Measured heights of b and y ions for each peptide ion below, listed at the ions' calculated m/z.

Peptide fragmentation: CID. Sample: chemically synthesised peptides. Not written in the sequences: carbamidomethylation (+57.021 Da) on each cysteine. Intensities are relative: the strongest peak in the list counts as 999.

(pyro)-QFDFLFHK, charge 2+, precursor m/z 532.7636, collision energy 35
259.108	190 b2;
284.172	230 y2;
346.200	619 y5^2;
374.135	340 b3;
403.713	290 y6^2;
431.240	999 y3;
477.248	30 y7^2;
521.203	450 b4;
544.324	939 y4;
634.287	300 b5;
691.393	410 y5;
781.356	60 b6;
806.420	130 y6;
918.414	260 b7

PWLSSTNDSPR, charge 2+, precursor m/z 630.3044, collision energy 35
272.172	60 y2;
284.139	599 b2;
359.204	230 y3;
397.223	230 b3;
474.231	40 y4;
484.255	100 b4;
571.287	20 b5;
581.778	80 y10^2;
588.274	70 y5;
672.335	10 b6;
689.321	130 y6;
776.353	290 y7;
863.385	919 y8;
901.405	210 b8;
976.469	999 y9;
988.437	20 b9;
1162.549	60 y10

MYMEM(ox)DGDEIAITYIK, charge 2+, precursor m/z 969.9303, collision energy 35
295.111	20 b2;
423.260	180 y3;
426.152	40 b3;
524.308	999 y4;
555.194	190 b4;
561.806	20 y10^2;
619.319	30 y11^2;
637.392	330 y5;
692.837	40 y12^2;
702.230	150 b5;
708.429	709 y6;
757.358	20 y13^2;
817.257	280 b6;
821.513	230 y7;
822.878	549 y14^2;
874.278	60 b7;
904.410	140 y15^2;
950.556	210 y8;
989.305	110 b8;
1065.583	110 y9;
1118.348	140 b9;
1122.604	589 y10;
1231.432	390 b10;
1237.631	589 y11;
1302.469	240 b11;
1384.667	240 y12;
1415.553	629 b12;
1513.709	140 y13;
1516.600	120 b13;
1644.750	100 y14;
1679.664	50 b14;
1792.748	30 b15

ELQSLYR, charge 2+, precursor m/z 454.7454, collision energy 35
175.119	240 y1;
243.134	60 b2;
333.682	200 y5^2;
338.182	999 y2;
371.193	50 b3;
390.224	30 y6^2;
451.266	20 y3;
538.298	849 y4;
571.309	20 b5;
666.357	180 y5;
734.372	20 b6;
779.441	20 y6

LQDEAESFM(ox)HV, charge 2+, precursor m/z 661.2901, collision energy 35
242.150	250 b2;
255.145	50 y2;
357.177	130 b3;
402.181	70 y3;
486.219	120 b4;
540.719	30 y9^2;
549.249	160 y4;
557.257	80 b5;
602.751	110 b10^2;
604.748	150 y10^2;
636.281	549 y5;
686.299	100 b6;
765.324	320 y6;
773.331	50 b7;
836.361	350 y7;
920.400	40 b8;
965.403	160 y8;
1067.435	30 b9;
1080.430	999 y9

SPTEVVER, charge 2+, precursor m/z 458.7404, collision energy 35
175.119	93 y1;
185.092	280 b2;
286.140	53 b3;
304.162	160 y2;
316.174	13 y5^2;
366.698	400 y6^2;
403.230	586 y3;
415.182	999 b4;
502.298	932 y4;
514.251	160 b5;
613.319	93 b6;
631.341	453 y5;
732.389	573 y6;
742.362	67 b7;
829.441	40 y7

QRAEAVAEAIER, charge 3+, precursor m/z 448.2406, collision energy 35
175.119	50 y1;
244.645	10 y4^2;
278.646	20 b5^2;
304.162	130 y2;
309.166	40 y5^2;
328.180	190 b6^2;
344.685	250 y6^2;
356.204	80 b3;
363.698	310 b7^2;
394.219	40 y7^2;
417.246	300 y3;
428.220	310 b8^2;
429.738	100 y8^2;
463.738	240 b9^2;
485.247	30 b4;
488.283	290 y4;
520.280	90 b10^2;
556.284	999 b5;
584.801	120 b11^2;
607.828	10 y11^2;
617.325	250 y5;
655.352	210 b6;
688.362	180 y6;
726.389	70 b7;
855.432	10 b8;
926.469	10 b9

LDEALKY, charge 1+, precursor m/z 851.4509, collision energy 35
310.176	330 y2;
358.161	90 b3;
423.260	180 y3;
429.198	999 b4;
494.297	160 y4;
542.282	999 b5;
623.340	759 y5;
670.377	290 b6;
738.367	50 y6

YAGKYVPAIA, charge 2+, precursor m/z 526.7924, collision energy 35
203.139	50 y2;
235.108	40 b2;
341.682	10 b6^2;
371.229	260 y4;
420.224	40 b4;
425.727	60 b8^2;
445.261	30 y9^2;
470.297	50 y5;
482.269	999 b9^2;
583.287	20 b5;
633.361	10 y6;
682.356	410 b6;
761.456	10 y7;
818.477	90 y8;
850.446	340 b8

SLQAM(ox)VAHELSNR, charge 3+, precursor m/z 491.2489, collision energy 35
201.123	90 b2;
329.182	20 b3;
376.194	20 y3;
378.193	70 y6^2;
400.219	10 b4;
413.712	40 y7^2;
463.246	50 y8^2;
536.764	90 y9^2;
572.282	260 y10^2;
636.312	999 y11^2;
717.360	20 b7

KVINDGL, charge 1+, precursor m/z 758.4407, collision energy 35
228.171	30 b2;
304.150	40 y3;
341.255	200 b3;
418.193	100 y4;
455.298	90 b4;
531.277	320 y5;
570.325	999 b5;
627.346	120 b6;
630.346	110 y6

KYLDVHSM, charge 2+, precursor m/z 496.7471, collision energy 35
150.058	48 y1;
237.090	428 y2;
292.166	95 b2;
351.168	24 y6^2;
374.149	214 y3;
378.706	428 b6^2;
405.250	119 b3;
422.222	785 b7^2;
432.700	95 y7^2;
473.218	999 y4;
520.277	761 b4;
588.245	214 y5;
619.345	238 b5;
701.329	428 y6;
756.404	500 b6;
843.436	48 b7;
864.392	951 y7